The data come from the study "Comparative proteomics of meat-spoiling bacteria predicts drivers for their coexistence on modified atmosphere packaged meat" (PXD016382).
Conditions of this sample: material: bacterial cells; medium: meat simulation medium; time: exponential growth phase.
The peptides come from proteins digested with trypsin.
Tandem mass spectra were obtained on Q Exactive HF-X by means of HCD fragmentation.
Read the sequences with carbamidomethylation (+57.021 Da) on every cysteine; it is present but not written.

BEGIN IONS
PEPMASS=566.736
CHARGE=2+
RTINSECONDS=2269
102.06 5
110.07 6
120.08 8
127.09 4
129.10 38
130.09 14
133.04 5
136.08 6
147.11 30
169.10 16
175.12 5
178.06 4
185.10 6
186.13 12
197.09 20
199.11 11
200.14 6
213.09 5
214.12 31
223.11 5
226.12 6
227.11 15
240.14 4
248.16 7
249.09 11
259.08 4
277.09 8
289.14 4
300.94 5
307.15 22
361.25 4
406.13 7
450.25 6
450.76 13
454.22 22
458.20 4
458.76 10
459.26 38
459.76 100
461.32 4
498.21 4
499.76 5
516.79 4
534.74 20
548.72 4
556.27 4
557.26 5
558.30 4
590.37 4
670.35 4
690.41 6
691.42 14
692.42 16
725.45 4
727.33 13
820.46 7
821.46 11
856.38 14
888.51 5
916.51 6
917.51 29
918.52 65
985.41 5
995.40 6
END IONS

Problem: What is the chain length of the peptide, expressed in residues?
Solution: Length: 8 residues.

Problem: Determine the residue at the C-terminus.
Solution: Lysine [K].

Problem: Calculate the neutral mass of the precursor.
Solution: With 1.00728 as the proton mass, (m/z − 1.00728) × 2 = 1131.457 Da.

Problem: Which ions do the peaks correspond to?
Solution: y1 +K at 147.11, y2 +C at 307.15, y3 +F at 454.22, y5 +CI at 727.33, y6 +E at 856.38, b2 +M[Oxidation]E at 277.09, b3 +E at 406.13, y1-H2O at 129.10, y1-NH3 at 130.09, y2-H2O at 289.14, b2-CH4SO at 213.09, b2-H2O at 259.08, a2 at 249.09, precursor-CH4SO^2 at 534.74, Imm-E at 102.06, Imm-F at 120.08, Imm-C(cam) at 133.04

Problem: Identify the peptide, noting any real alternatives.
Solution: M[Oxidation]EECIFCK (prob. 0.99)

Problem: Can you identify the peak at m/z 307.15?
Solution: The peak at m/z 307.15 is y2: the last 2 residues (CK), charge 1+.